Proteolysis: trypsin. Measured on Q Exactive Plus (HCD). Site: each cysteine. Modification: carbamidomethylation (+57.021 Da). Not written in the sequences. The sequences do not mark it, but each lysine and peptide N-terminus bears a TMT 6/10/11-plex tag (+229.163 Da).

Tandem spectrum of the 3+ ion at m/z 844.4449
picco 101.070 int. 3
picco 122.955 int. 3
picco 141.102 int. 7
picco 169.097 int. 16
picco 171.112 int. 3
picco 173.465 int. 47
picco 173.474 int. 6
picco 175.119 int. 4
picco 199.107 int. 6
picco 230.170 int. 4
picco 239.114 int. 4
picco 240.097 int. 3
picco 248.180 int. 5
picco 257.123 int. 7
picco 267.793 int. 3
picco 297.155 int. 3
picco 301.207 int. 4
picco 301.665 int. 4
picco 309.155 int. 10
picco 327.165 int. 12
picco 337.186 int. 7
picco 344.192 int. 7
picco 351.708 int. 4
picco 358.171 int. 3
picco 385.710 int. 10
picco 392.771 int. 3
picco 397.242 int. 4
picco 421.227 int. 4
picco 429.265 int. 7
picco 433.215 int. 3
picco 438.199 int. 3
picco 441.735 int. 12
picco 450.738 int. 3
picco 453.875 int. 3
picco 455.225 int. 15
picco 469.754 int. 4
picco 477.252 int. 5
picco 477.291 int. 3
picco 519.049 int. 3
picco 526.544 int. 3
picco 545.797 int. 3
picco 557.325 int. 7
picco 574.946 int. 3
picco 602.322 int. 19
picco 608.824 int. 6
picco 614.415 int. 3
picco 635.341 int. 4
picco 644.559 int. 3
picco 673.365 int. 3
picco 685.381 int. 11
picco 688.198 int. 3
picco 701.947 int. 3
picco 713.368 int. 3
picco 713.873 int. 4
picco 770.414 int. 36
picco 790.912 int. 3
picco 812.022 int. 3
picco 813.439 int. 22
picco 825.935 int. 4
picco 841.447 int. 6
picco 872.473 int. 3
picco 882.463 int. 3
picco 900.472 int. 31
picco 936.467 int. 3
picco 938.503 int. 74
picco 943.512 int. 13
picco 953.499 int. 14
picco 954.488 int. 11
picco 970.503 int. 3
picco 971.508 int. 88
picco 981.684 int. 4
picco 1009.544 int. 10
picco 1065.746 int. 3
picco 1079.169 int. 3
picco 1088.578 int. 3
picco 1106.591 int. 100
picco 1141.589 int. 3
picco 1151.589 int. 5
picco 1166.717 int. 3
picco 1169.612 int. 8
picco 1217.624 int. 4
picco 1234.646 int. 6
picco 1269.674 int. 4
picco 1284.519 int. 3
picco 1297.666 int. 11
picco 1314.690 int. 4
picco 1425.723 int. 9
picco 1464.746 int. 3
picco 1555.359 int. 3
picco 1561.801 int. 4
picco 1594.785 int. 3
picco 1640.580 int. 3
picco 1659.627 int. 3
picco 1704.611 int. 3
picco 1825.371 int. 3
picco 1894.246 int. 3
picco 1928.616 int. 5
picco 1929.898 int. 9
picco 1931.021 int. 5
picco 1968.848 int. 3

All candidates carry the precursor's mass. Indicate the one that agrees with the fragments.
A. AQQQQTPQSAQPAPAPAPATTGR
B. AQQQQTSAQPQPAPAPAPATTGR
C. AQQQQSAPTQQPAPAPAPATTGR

Answer C: AQQQQSAPTQQPAPAPAPATTGR.

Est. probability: 99%
Fragment ions: 101.070 (immonium Q), 141.102 (internal AP-CO), 169.097 (internal AP), 171.112 (internal PT-CO), 175.119 (y(1)), 199.107 (internal PT), 230.170 (whole tag), 257.123 (internal QQ), 297.155 (internal QPA), 301.207 (b(1)), 301.665 (y(6) 2+), 309.155 (internal PTQ-H2O), 327.165 (internal PTQ), 337.186 (y(7) 2+), 358.171 (internal TQQ), 385.710 (y(8) 2+), 421.227 (y(9) 2+), 429.265 (b(2)), 455.225 (internal PTQQ), 469.754 (y(10) 2+), 557.325 (b(3)), 602.322 (y(6)), 608.824 (y(13)-H2O 2+), 673.365 (y(7)), 685.381 (b(4)), 770.414 (y(8)), 813.439 (b(5)), 841.447 (y(9)), 872.473 (a(6)), 882.463 (b(6)-H2O), 900.472 (b(6)), 938.503 (y(10)), 943.512 (a(7)), 953.499 (b(7)-H2O), 954.488 (b(7)-NH3), 971.508 (b(7)), 1009.544 (y(11)), 1088.578 (y(12)-H2O), 1106.591 (y(12)), 1151.589 (b(9)-H2O), 1169.612 (b(9)), 1217.624 (y(13)-NH3), 1234.646 (y(13)), 1269.674 (a(10)), 1297.666 (b(10)), 1425.723 (b(11))